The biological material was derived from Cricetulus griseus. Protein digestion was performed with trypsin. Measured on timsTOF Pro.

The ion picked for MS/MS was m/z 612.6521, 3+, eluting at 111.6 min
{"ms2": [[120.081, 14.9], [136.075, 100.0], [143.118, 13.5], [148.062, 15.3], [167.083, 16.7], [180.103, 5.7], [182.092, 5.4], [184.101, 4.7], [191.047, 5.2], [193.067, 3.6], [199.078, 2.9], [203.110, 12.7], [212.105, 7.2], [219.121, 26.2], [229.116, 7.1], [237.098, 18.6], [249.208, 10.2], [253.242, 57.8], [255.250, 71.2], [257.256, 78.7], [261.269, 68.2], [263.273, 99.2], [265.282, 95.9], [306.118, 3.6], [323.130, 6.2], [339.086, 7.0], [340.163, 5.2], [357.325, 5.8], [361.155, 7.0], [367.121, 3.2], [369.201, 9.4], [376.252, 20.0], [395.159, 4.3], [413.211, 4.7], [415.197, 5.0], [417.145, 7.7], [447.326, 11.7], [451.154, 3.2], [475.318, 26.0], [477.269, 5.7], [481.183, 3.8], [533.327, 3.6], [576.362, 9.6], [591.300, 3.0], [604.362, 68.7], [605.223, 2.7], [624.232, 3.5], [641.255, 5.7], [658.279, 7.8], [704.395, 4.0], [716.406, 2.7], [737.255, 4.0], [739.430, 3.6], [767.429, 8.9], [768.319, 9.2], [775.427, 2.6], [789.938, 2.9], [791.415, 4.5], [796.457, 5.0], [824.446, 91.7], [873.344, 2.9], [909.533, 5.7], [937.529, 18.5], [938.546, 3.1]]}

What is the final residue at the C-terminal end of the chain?
E, glutamate.

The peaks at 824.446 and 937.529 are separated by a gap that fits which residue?
The separation is 113.083, consistent with leucine or isoleucine (L/I) at residue mass 113.084.

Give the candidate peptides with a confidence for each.
[TMTpro]-AVEYGLIQPNQNGE (99%)

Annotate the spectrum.
136.08 immonium Y
148.06 y1
340.16 internal-QPN
376.25 b1
447.33 a2
475.32 b2
576.36 a3
604.36 b3
641.26 y6-NH3
658.28 y6
739.43 a4
767.43 b4
768.32 y7-H2O
796.46 a5
824.45 b5
909.53 a6
937.53 b6

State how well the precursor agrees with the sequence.
The computed m/z is 612.6535; the error is therefore -2.2 ppm.

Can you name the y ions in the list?
y1 and y6.

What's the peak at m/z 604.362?
Peak at m/z 604.362, assigned b3: the first 3 residues (AVE), charge 1+.

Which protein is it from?
Protein unc-45 homolog A (Unc45a, A0A9J7FQL1), residues 973 to 986 (not unique: other genes encoding it, 2).